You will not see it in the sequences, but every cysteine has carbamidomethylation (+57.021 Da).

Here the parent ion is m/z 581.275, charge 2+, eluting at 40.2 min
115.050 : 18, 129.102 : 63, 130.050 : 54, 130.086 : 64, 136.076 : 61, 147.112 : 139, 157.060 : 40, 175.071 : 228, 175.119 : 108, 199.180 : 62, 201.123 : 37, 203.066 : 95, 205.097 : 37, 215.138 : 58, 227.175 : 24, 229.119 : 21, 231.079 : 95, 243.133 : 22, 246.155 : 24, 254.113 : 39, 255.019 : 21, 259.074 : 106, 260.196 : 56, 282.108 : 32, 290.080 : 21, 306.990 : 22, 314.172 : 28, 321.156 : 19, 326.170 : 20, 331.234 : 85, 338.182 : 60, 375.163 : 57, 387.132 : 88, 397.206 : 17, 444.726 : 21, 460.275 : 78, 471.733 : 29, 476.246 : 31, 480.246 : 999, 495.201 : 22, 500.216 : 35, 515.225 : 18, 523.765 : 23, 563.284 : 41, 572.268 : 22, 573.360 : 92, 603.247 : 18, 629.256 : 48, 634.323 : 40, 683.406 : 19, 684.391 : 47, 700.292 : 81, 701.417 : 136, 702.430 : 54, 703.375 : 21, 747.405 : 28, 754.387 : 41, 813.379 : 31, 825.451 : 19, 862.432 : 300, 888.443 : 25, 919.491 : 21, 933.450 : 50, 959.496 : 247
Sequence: DSPCQ[Deamidated]LEALK
ID confidence: 99%
Modified residues: deamidation on Q5 | Calculated mass: 1160.5383 Da | Intensity explained: 60% | Bond coverage: 8 of 9
Assigned peaks: 147.112 -> y1 +K, 260.196 -> y2 +L, 331.234 -> y3 +A, 460.275 -> y4 +E, 573.360 -> y5 +L, 862.432 -> y7 +CQ[Deamidated], 480.246 -> y8(2+) +P, 523.765 -> y9(2+) +S, 203.066 -> b2 +DS, 129.102 -> y1-H2O, 130.086 -> y1-NH3, 684.391 -> y6-H2O, 471.733 -> y8-NH3(2+), 282.108 -> b3-H2O, 175.071 -> a2, 572.268 -> p-H2O(2+), 215.138 -> int. Q[Deamidated]L-CO, 243.133 -> int. Q[Deamidated]L, 290.080 -> int. CQ[Deamidated], 314.172 -> int. LEA, 387.132 -> int. PCQ[Deamidated], 500.216 -> int. PCQ[Deamidated]L, 629.256 -> int. PCQ[Deamidated]LE, 700.292 -> int. PCQ[Deamidated]LEA

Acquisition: The biological material was derived from Homo sapiens. Enzymatic digestion was performed using trypsin. Fragmentation = HCD.